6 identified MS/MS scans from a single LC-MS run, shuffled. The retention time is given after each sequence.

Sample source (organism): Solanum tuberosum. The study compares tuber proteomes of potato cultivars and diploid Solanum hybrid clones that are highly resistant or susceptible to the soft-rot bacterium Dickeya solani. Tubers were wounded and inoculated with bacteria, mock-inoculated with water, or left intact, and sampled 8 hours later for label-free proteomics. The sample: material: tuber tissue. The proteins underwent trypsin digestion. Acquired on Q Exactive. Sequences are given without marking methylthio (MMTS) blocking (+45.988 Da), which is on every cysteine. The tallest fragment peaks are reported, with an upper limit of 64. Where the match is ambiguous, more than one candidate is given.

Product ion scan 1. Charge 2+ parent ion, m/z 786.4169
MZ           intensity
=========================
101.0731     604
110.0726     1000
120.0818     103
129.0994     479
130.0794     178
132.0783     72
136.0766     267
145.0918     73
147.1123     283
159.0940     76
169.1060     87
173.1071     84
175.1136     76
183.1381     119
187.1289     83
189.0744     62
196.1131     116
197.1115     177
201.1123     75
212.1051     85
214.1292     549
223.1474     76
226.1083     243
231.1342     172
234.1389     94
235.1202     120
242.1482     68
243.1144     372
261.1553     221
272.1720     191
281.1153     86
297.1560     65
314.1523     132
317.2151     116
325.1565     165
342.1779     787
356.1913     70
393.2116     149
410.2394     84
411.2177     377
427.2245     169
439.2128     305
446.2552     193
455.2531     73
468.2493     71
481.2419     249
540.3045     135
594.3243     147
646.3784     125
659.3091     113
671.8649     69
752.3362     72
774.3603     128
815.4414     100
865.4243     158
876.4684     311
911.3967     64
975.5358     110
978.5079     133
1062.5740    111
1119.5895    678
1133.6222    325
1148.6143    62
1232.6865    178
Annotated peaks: 110.07 (imm(H)), 136.08 (imm(Y)), 147.11 (y1+), 261.16 (y2+), 411.22 (a4+), 439.21 (b4+), 481.24 (y4+), 540.30 (PSEII internal), 594.32 (y5+), 752.34 (b7+), 865.42 (b8+), 978.51 (b9+), 1133.62 (y10+), 1148.61 (b11+)
Proposed peptide: MGLHPSEIIIGYNK 99%
Eluted at 76.4 min

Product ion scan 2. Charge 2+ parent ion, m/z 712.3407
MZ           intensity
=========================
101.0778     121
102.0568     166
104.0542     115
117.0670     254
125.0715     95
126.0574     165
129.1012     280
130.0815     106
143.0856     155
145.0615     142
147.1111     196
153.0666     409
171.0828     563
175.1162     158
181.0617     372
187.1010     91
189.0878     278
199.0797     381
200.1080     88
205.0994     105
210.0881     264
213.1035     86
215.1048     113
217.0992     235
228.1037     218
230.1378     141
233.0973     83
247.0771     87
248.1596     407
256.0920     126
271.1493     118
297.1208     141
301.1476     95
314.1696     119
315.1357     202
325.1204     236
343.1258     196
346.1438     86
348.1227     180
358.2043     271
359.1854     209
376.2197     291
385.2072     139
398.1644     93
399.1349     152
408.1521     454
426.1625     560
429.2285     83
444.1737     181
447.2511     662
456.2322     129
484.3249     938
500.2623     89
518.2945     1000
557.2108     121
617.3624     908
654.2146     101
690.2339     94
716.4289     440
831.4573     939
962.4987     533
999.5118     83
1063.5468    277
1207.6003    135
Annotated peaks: 102.06 (a1+), 104.05 (imm(M)), 117.07 (SG-CO internal), 129.10 (y1-H2O+), 145.06 (SG internal), 147.11 (y1+), 189.09 (a2+), 205.10 (TM-CO internal), 215.10 (DV internal), 233.10 (TM internal), 247.08 (MD internal), 248.16 (y2+), 256.09 (b3-H2O+), 314.17 (DVV internal), 343.13 (b4-H2O+), 346.14 (MDV internal), 348.12 (TMD internal), 376.22 (y3+), 385.21 (DVVA internal), 444.17 (b5-H2O+), 518.29 (y5+), 617.36 (y6+), 690.23 (b7-H2O+), 716.43 (y7+), 831.46 (y8+), 962.50 (y9+), 1063.55 (y10+), 1207.60 (y12+)
Proposed peptide: ESGSTMDVVAAQTK 99%
Eluted at 41.8 min

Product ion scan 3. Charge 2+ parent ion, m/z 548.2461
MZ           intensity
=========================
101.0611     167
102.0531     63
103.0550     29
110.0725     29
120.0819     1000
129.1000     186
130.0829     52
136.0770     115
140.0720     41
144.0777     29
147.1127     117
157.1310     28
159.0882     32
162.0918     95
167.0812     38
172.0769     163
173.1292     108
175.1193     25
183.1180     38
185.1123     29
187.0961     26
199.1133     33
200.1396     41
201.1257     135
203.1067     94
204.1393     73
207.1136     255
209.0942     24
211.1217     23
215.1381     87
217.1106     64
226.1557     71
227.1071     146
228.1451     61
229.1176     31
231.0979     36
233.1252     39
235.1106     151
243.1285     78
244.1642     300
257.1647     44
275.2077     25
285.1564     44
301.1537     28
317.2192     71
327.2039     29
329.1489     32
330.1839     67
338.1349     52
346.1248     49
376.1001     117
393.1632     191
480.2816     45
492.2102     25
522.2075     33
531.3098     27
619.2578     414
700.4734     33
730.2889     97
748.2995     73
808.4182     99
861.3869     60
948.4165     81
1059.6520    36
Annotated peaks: 120.08 (imm(F)), 147.11 (y1+), 207.11 (a2+), 226.16 (y2-H2O+), 235.11 (b2+), 244.16 (y2+), 330.18 (b3-H2O+), 376.10 (PEC internal), 393.16 (y3+), 522.21 (y4+), 619.26 (y5+), 730.29 (y6-H2O+), 748.30 (y6+), 861.39 (y7+), 948.42 (y8+)
Proposed peptide: FSIEPECPK 99%
Eluted at 77.0 min

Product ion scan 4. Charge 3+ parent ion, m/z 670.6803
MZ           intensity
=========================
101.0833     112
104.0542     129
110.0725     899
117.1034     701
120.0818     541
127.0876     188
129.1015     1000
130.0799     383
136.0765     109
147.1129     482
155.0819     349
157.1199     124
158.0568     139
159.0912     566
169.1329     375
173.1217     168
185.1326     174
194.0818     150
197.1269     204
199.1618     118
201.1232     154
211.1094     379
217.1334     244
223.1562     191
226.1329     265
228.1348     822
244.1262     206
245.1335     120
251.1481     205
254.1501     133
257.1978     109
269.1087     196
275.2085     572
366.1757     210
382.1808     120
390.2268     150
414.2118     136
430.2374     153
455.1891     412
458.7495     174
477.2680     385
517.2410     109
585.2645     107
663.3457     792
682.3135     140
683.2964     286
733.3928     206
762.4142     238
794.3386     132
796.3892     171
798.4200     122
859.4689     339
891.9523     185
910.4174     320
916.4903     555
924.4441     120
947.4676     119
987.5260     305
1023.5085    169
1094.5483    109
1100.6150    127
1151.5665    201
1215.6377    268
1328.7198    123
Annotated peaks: 104.05 (imm(M)), 110.07 (imm(H)), 127.09 (GP-CO internal), 129.10 (y1-H2O+), 147.11 (y1+), 155.08 (GP internal), 159.09 (imm(W)), 169.13 (PV-CO internal), 197.13 (PV internal), 211.11 (b2-NH3+), 223.16 (HI-CO internal), 228.13 (b2+), 251.15 (HI internal), 254.15 (GPV internal), 257.20 (y2-H2O+), 269.11 (MH internal), 275.21 (y2+), 366.18 (HID internal), 414.21 (b3+), 430.24 (y7++), 455.19 (WMH internal), 458.75 (y8++), 477.27 (y4+), 517.24 (WSDK internal), 585.26 (PVWSD internal), 663.35 (y5+), 682.31 (b5+), 733.39 (y13++), 762.41 (y6+), 859.47 (y7+), 891.95 (y15++), 910.42 (b7+), 916.49 (y8+), 947.47 (y16-NH3++), 987.53 (y9+), 1023.51 (b8+), 1094.55 (b9+), 1100.62 (y10+), 1151.57 (b10+), 1215.64 (y11+), 1328.72 (y12+)
Proposed peptide: VQWMHIDLAGPVWSDKK 99%
Eluted at 101.4 min

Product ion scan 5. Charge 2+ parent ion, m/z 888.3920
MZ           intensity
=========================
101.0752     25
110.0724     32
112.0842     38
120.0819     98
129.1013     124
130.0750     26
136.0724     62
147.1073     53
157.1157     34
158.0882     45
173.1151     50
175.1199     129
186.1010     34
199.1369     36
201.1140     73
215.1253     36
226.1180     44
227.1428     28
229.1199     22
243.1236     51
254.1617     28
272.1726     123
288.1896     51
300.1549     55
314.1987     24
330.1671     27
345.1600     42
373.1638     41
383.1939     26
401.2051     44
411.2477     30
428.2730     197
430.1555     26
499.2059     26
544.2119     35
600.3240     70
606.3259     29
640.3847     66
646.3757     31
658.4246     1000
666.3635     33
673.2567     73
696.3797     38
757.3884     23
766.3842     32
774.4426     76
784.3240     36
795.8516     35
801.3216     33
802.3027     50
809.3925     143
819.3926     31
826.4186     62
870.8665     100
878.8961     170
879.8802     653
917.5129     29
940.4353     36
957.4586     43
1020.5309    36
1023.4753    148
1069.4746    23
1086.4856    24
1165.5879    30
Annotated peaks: 120.08 (imm(F)), 175.12 (y1+), 254.16 (y2-H2O+), 272.17 (y2+), 411.25 (y3-NH3+), 428.27 (y3+), 430.16 (GNEE internal), 544.21 (b6-NH3+), 600.32 (y5+), 673.26 (b7-NH3+), 795.85 (y14++), 802.30 (b8-NH3+), 809.39 (y7-NH3+), 826.42 (y7+), 879.88 (prec-NH3++), 940.44 (y8-NH3+), 957.46 (y8+), 1069.47 (y9-NH3+)
Proposed peptide: QGGFGNEEMPEGDRPR 99%
Eluted at 40.3 min

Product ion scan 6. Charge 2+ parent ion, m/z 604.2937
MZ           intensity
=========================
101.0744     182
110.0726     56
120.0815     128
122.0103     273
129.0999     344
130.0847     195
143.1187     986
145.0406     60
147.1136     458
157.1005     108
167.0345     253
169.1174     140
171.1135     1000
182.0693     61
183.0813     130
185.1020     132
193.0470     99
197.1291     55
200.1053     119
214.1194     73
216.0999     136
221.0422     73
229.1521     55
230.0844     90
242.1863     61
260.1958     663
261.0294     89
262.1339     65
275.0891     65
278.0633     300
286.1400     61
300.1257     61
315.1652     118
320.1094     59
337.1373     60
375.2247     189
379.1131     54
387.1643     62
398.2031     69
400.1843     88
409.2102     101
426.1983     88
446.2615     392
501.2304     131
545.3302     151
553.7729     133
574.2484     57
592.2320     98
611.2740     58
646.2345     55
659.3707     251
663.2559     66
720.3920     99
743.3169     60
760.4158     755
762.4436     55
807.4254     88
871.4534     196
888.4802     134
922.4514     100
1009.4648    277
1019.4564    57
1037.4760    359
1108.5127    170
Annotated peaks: 130.08 (y1-NH3+), 143.12 (a2+), 147.11 (y1+), 171.11 (b2+), 193.05 (AC-CO internal), 214.12 (NV internal), 216.10 (TN internal), 221.04 (AC internal), 242.19 (y2-H2O+), 260.20 (y2+), 278.06 (CQ internal), 286.14 (VAD internal), 315.17 (TNV internal), 320.11 (b3+), 375.22 (y3+), 379.11 (CQT internal), 400.18 (NVAD internal), 446.26 (y4+), 545.33 (y5+), 646.23 (b6-NH3+), 659.37 (y6+), 663.26 (b6+), 760.42 (y7+), 871.45 (y8-NH3+), 888.48 (y8+), 1019.46 (y9-H2O+), 1037.48 (y9+), 1108.51 (y10+)
Proposed peptide: VACQTNVADIK 99%
Eluted at 54.5 min